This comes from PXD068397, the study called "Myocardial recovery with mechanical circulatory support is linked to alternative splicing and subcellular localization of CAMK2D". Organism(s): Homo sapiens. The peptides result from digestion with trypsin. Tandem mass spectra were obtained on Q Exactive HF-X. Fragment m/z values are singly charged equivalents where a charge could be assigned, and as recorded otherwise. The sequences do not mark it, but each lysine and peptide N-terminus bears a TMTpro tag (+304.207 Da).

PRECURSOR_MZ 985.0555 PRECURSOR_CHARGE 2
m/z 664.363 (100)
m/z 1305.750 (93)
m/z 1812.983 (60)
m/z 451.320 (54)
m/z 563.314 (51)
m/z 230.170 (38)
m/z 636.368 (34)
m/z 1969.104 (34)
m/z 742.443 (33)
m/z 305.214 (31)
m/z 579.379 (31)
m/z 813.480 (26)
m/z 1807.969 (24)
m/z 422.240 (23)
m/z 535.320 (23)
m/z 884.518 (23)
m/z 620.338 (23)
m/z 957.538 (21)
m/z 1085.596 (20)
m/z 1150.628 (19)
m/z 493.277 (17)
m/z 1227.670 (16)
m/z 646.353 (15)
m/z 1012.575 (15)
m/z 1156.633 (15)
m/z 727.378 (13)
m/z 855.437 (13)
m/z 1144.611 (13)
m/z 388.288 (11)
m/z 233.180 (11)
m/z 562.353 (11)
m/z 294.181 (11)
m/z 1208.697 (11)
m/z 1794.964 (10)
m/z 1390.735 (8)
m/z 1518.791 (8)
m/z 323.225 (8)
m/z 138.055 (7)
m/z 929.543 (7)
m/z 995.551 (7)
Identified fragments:
int. PPV	294.181
cleaved tag	305.214
int. PPVQ	422.240
y1+	451.320
int. PPVQA	493.277
a2+	535.320
y2-NH3+	562.353
b2+	563.314
y2+	579.379
a3+	636.368
b3-H2O+	646.353
b3+	664.363
y3+	742.443
y4+	813.480
y5+	884.518
a6+	929.543
b6+	957.538
y6-NH3+	995.551
y6+	1012.575
b7+	1085.596
b8+	1156.633
y8+	1208.697
b9+	1227.670
y9+	1305.750
b10+	1390.735
b11+	1518.791
prec+	1969.104
Likeliest peptide: E[Dehydrated]FTPPVQAAYQK 90%
Chemical formula: C80[13C]14H143N17[15N]4O24
Intensity explained: 75%
Cleavages seen: 9 of 11
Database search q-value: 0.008
Observed mass: 1968.096 Da
Order not shown by the fragments: E1-F2, P5-V6